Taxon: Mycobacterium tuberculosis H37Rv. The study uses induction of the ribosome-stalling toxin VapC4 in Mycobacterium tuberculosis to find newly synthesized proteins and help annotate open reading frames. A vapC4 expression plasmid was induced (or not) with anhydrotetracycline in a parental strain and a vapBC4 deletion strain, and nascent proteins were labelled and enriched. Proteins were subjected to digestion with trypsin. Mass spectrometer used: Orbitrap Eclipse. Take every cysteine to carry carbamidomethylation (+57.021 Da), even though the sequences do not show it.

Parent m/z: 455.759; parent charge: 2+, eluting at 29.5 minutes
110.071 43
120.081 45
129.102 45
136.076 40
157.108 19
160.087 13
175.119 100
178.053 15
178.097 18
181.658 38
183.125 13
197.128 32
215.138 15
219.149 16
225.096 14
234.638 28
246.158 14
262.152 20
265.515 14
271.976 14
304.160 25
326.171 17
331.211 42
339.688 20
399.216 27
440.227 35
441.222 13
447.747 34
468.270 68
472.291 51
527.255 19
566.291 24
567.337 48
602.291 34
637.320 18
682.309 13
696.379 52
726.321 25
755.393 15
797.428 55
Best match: LTEVHGVR (99%)
Modifications: none
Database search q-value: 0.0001
Species: Mycobacterium tuberculosis
Precursor neutral mass: 909.503 Da
Order taken from the database: G6-V7
Fragment annotation: y1 = 175.119; y4 = 468.270; y7 = 797.428; y6 = 696.379; y5 = 567.337; Imm-H = 110.071; y3 = 331.211; b2-H2O = 197.128; y4++ = 234.638; y7++ = 399.216; y6-H2O++ = 339.688; y1-H2O = 157.108; b3-H2O = 326.171; b2 = 215.138